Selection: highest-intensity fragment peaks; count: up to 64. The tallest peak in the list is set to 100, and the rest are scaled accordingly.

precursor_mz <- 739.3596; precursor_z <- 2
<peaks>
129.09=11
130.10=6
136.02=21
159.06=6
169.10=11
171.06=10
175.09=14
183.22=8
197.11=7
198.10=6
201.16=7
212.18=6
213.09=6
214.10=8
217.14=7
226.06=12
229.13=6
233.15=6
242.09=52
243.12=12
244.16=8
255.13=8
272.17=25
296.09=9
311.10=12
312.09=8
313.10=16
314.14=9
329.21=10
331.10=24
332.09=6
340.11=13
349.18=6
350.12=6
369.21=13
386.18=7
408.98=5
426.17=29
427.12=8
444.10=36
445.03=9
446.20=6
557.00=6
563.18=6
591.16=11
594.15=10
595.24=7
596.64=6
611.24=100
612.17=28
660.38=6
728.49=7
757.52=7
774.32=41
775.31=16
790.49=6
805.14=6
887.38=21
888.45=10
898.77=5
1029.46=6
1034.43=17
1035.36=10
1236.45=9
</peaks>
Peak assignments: 175.09 y1 +R | 272.17 y2 +P | 386.18 y3 +N | 611.24 y5 +PQ | 774.32 y6 +Y | 887.38 y7 +L | 1034.43 y8 +F | 1236.45 y10 +SD | 242.09 b2 +(+42.01)-AQ | 329.21 b3 +S | 444.10 b4 +D | 591.16 b5 +F | 255.13 y2-NH3 | 369.21 y3-NH3 | 594.15 y5-NH3 | 311.10 b3-H2O | 426.17 b4-H2O | 214.10 a2 | 563.18 a5 | 136.02 imm Y | 445.03 b4 isotope | 612.17 y5 isotope | 775.31 y6 isotope | 888.45 y7 isotope | 1035.36 y8 isotope
Best candidate: (+42.01)-AQSDFLYPQNPR (99%)
Modifications: acetylation on the N-terminus | Molecular formula: C66H96N18O21 | Calculated monoisotopic mass: 1476.6997 Da | Share of listed intensity explained: 63% | Bonds covered: 9 of 11 | Protein match: Single-pass membrane and coiled-coil domain-containing protein 3 (Smco3, Q8BQM7) | Location: 2-13 | Residues whose order the peaks leave open: A1-Q2, P8-Q9

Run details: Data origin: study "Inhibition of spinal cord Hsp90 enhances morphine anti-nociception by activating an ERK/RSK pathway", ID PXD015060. Source species: Mus musculus. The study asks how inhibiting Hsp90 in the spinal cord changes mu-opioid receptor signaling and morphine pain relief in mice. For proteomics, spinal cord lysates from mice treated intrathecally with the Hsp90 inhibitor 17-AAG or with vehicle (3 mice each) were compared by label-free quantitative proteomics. Recorded for this sample: material: spinal cord lysate; extract: SDS-PAGE gel slice, in-gel trypsin digest. These spectra were measured on Orbitrap Fusion Lumos. Expect fragment mass errors of up to 0.5 m/z.